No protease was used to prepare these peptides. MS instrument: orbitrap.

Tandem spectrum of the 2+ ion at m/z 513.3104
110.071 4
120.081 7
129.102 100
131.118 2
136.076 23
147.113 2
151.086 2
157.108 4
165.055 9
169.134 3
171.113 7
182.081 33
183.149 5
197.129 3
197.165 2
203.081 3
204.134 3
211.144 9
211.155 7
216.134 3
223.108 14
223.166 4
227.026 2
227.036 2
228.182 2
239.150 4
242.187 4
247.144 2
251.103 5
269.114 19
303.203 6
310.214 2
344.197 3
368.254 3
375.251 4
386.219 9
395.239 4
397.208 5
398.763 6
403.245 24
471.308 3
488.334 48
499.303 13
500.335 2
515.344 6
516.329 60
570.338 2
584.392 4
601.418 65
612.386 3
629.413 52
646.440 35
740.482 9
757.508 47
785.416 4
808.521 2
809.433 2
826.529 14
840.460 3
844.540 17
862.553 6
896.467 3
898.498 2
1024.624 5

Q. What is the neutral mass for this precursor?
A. The neutral mass is 1024.606 Da, from (m/z − 1.00728) × 2.

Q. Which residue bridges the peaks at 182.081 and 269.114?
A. The separation is 87.033, consistent with serine (S) at residue mass 87.032.

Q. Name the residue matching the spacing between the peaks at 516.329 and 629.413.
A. Between the peaks lies a gap of 113.084, matching leucine or isoleucine (L/I), for which the residue mass is 113.084.

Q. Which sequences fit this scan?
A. RVFIIKSY (99%)

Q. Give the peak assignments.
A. 120.081 imm. F; 136.076 imm. Y; 182.081 y(1); 216.134 int KS; 228.182 a(2); 239.150 b(2)-17; 242.187 int IK; 247.144 int VF; 251.103 y(2)-18; 269.114 y(2); 375.251 a(3); 386.219 b(3)-17; 397.208 y(3); 403.245 b(3); 488.334 a(4); 499.303 b(4)-17; 516.329 b(4); 601.418 a(5); 612.386 b(5)-17; 629.413 b(5); 740.482 b(6)-17; 757.508 b(6); 826.529 b(7)-18; 844.540 b(7)

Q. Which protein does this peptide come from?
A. YTH domain-containing family protein 1 (YTHDF1, Q9BYJ9), residues 390 to 397; the same sequence is also encoded elsewhere (other genes: 2).